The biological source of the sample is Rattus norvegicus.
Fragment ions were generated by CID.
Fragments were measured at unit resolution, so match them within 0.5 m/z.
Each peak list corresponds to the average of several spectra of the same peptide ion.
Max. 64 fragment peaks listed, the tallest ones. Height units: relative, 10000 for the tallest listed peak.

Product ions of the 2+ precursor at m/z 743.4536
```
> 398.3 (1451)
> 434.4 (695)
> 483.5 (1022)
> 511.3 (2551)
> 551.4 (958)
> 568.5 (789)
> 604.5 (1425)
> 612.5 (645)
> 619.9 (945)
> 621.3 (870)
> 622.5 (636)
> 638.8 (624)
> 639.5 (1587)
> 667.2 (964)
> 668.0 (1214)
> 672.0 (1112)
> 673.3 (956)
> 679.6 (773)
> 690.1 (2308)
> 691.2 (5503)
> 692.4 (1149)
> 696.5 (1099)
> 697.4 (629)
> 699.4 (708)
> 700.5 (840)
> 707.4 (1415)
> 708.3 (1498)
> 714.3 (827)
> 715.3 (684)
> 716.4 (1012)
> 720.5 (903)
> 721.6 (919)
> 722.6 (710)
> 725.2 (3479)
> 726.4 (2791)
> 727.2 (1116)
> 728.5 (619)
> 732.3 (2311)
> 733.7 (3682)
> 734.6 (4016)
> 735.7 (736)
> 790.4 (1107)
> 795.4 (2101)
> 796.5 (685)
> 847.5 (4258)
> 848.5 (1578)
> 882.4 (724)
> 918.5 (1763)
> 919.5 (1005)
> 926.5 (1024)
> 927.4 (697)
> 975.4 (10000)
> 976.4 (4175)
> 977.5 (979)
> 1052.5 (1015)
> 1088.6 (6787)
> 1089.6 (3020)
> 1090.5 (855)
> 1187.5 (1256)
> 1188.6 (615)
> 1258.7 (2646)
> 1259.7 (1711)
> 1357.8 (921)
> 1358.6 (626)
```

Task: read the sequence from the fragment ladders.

The precursor ion at m/z 743.4536 carries charge 2+, so its neutral mass is 1484.893 Da.

In the y series, reading runs from the C-terminus and begins at water plus a proton (19.018):
y? 434.4: +415.4 = an unread stretch
y? 604.5: +170.1 = a gap (could be A + V, or G + L/I, in either order)
y? 691.2: +86.7 = S
y? 790.4: +99.2 = V
y? 847.5: +57.1 = G
y? 918.5: +71.0 = A
y? 975.4: +56.9 = G
y? 1088.6: +113.2 = L/I
y? 1187.5: +98.9 = V
y? 1258.7: +71.2 = A
y? 1357.8: +99.1 = V
What remains between the final y ion and the whole peptide (MH+)? 128.1 = K/Q

b series read N-terminus first; origin at a proton (1.007):
b? 398.3: +397.3 = an unread stretch
b? 511.3: +113.0 = L/I
b? 568.5: +57.2 = G
b? 639.5: +71.0 = A
b? 696.5: +57.0 = G
b? 795.4: +98.9 = V
b? 882.4: +87.0 = S
b? 1052.5: +170.1 = a gap (could be A + V, or G + L/I, in either order)
Last b ion to whole peptide (MH+, less water): 415.4 = an unread stretch

Together the steps give (K/Q)VAVLGAGVS(170.1 Da)(415.4 Da), with each open stretch written as its mass. L is written for L/I.

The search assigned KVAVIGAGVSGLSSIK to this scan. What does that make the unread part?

170.1: GL, 170.106 by calculation
415.4: SSIK, 415.243 by calculation
Whole peptide: calculated 1484.893 Da, measured 1484.893.

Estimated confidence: 0.99
Annotated peaks: 398.3 b4, 434.4 y4, 511.3 b5, 551.4 b6-NH3, 568.5 b6, 604.5 y6, 621.3 b7-H2O, 639.5 b7, 673.3 y7-H2O, 691.2 y7, 696.5 b8, 697.4 b8 isotope, 734.6 precursor-H2O^2+, 790.4 y8, 795.4 b9, 796.5 b9 isotope, 847.5 y9, 848.5 y9 isotope, 882.4 b10, 918.5 y10, 919.5 y10 isotope, 975.4 y11, 976.4 y11 isotope, 1052.5 b12, 1088.6 y12, 1089.6 y12 isotope, 1187.5 y13, 1188.6 y13 isotope, 1258.7 y14, 1259.7 y14 isotope, 1357.8 y15